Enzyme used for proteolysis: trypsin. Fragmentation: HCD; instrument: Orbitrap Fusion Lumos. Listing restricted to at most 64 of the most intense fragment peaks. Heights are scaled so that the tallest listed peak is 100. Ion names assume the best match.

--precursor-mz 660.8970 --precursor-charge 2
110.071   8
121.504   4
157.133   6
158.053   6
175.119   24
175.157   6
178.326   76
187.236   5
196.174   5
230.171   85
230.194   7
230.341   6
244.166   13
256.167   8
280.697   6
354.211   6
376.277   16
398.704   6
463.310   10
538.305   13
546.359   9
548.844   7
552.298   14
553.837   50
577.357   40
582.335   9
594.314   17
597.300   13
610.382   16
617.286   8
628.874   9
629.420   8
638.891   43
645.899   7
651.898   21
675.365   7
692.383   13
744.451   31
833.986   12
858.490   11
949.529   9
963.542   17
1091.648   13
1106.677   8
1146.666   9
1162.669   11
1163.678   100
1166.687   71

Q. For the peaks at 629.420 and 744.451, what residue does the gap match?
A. Between the peaks lies a gap of 115.031, matching aspartate (D), for which the residue mass is 115.027.

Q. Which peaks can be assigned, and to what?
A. 230.171 intact tag | 244.166 a3 | 376.277 y1 | 463.310 y2 | 553.837 y6++ | 577.357 y3 | 610.382 y7++ | 629.420 b4 | 651.898 p-H2O++ | 675.365 y4-NH3 | 692.383 y4 | 744.451 b5 | 858.490 b6 | 1106.677 y6

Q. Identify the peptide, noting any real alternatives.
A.
1) TLGK[+229.1629]DNSK[+229.1629] (0.99)